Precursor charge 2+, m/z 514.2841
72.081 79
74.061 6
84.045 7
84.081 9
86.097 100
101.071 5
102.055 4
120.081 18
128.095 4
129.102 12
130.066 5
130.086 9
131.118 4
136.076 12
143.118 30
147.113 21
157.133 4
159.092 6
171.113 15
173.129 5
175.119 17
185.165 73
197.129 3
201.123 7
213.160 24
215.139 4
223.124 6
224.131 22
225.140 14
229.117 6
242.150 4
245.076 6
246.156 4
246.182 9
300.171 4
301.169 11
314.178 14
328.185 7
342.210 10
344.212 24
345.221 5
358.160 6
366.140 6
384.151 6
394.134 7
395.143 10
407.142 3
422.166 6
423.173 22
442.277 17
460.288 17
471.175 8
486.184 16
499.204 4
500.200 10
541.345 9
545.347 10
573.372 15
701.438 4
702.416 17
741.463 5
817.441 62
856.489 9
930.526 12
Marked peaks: 86.097 -> L/I immonium, 72.081 -> V immonium, 147.113 -> y(1), 129.102 -> y(1)-H2O, 545.347 -> y(4), 84.081 -> K-NH3 immonium, 246.182 -> y(2), 130.086 -> y(1)-NH3, 84.045 -> a(1), 384.151 -> b(4), 74.061 -> T immonium, 159.092 -> W immonium, 366.140 -> b(4)-H2O, 101.071 -> Q immonium, 701.438 -> y(6)
Sequence: [Gln->pyro-Glu]-QNTGVWLVK
Certainty: 0.99
PTMs: cyclisation to pyroglutamate on the N-terminus
Precursor error: +3.7 ppm
Backbone bonds with an ion: 5 of 8
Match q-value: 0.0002
From protein: General transcription factor IIF subunit 2 (GTF2F2, P13984)
Observed mass: 1026.554 Da
Order not fixed by the main ion series: Q1-T3, W6-L7
Probable co-eluting peptide: AVDSLVPIGR [z=2] - 171.113 -> b(2), 175.119 -> y(1), 442.277 -> y(4), 541.345 -> y(5), 741.463 -> y(7), 856.489 -> y(8)

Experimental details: The sample was taken from Homo sapiens. The study asks how the long non-coding RNA LINC00955 suppresses colorectal cancer growth. Biotinylated LINC00955 RNA was used as a bait in an RNA pull-down from colorectal cancer cell lysate, and the bound proteins were identified by mass spectrometry. A negative control probe (antisense LINC00955) was run alongside. The sample: treatment: bait: biotinylated LINC00955 RNA probe. Cleavage enzyme: trypsin. Instrument: Q Exactive HF, HCD.